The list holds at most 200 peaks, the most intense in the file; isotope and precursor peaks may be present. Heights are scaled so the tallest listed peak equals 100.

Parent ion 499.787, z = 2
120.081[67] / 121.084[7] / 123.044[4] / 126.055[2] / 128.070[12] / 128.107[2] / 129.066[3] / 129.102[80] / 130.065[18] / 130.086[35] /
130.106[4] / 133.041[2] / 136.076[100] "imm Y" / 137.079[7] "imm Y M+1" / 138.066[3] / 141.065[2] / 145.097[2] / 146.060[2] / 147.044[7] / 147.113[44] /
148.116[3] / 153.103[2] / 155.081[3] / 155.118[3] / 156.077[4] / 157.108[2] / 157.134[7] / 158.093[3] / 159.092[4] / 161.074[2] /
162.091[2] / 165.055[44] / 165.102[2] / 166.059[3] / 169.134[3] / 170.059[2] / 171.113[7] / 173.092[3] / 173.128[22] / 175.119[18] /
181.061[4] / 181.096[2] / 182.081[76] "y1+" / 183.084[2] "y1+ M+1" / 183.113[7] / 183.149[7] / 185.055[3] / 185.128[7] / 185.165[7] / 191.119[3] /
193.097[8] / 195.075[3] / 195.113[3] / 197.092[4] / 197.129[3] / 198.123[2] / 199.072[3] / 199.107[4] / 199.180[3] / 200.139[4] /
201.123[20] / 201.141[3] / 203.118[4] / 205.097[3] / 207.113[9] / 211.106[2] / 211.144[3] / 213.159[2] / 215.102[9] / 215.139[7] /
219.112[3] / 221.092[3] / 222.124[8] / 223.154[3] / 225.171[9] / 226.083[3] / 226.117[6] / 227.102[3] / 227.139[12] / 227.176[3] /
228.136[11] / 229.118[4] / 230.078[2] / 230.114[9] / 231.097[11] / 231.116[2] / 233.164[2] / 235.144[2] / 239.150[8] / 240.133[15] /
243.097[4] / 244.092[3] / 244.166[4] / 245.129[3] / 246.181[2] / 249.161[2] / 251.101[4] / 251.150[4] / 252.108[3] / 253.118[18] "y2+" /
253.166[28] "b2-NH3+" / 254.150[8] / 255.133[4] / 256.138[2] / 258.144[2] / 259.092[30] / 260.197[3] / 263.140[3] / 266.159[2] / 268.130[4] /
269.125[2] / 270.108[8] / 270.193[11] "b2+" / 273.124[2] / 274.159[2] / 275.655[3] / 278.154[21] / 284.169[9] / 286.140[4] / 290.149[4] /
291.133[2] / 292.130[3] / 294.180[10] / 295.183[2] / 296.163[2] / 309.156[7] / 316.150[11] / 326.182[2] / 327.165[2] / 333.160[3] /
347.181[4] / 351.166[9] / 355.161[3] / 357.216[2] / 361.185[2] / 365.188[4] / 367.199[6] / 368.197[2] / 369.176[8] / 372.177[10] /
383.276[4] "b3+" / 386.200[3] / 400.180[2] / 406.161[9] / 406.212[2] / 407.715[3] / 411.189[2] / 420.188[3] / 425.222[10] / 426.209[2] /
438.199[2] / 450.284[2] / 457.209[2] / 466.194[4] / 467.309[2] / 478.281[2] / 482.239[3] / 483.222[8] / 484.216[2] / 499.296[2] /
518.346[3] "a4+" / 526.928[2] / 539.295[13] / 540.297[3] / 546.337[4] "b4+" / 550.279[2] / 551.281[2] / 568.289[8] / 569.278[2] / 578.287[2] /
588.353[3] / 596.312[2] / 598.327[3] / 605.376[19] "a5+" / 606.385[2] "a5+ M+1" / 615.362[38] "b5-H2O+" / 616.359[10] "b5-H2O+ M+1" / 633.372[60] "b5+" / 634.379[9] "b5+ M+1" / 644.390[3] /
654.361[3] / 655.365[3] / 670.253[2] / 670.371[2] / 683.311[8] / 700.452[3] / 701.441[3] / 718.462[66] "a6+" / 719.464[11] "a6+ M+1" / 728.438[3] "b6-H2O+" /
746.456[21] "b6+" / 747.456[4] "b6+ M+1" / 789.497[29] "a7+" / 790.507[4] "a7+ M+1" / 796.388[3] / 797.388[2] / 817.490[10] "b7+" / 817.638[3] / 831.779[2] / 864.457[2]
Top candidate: RILYSIAY
Confidence in the match: 98%
PTMs: none
Formula: C48H75N11O12
Theoretical neutral mass: 997.5597 Da
Backbone bonds with an ion: 6 of 7
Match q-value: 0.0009
Precursor neutral mass: 997.559 Da

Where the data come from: enzyme=trypsin. Which instrument? Q Exactive.